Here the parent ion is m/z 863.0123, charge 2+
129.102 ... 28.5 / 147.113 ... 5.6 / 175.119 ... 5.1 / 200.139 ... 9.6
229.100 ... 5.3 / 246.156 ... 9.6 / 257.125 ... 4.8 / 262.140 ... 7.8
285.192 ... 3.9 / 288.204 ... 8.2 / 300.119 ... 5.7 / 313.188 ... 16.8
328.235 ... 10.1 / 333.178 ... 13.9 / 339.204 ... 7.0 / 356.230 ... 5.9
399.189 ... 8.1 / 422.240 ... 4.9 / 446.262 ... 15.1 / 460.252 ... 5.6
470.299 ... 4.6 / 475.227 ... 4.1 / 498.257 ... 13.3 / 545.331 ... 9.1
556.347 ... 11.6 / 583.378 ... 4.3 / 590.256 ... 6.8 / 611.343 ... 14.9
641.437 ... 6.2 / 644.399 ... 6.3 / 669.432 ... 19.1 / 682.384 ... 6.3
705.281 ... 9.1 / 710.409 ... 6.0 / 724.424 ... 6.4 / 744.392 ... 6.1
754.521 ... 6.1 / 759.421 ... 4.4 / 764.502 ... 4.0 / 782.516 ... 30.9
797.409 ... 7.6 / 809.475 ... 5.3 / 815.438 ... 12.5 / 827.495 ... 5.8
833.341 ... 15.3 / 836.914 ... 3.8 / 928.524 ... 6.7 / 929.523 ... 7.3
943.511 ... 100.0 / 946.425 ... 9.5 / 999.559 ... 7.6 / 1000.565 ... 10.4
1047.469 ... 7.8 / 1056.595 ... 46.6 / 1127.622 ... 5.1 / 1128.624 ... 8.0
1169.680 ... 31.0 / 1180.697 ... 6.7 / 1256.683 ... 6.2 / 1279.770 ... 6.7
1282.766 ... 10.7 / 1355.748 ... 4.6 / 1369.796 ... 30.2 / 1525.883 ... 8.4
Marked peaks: y1 147.113; y2 262.140; y3 333.178; y4 446.262; y5 545.331; y6 644.399; y7 759.421; y9 943.511; y10 1056.595; y11 1169.680; y12 1282.766; y13 1369.796; y15 1525.883; y16(2+) 827.495; b2 200.139; b4 356.230; b6 556.347; b7 669.432; b8 782.516; b12 1180.697; b13 1279.770; y1-H2O 129.102; b4-NH3 339.204; b8-H2O 764.502; a4 328.235; a7 641.437; a8 754.521; internal-KGV 285.192; internal-PSD 300.119; internal-PSDV 399.189; internal-PSDVV 498.257; internal-PSDVVI 611.343
Peptide: AKGVSLLLPSDVVIADK
Conf.: 0.99
Runners-up: n/a
Mods: none | Calculated mass: 1724.0084 Da | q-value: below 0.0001 | Source protein: Phosphoglycerate kinase (KIW84_010283, A0A9D5B9J8) | Taxon: Pisum sativum | Precursor neutral mass: 1724.010 Da

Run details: Organism: Lathyrus oleraceus. Experimental condition: material: chloroplast membrane fraction; extract: sucrose gradient membrane fraction, in-gel tryptic digest. Protease for the digest: trypsin. Tandem mass spectra were obtained on Orbitrap Eclipse.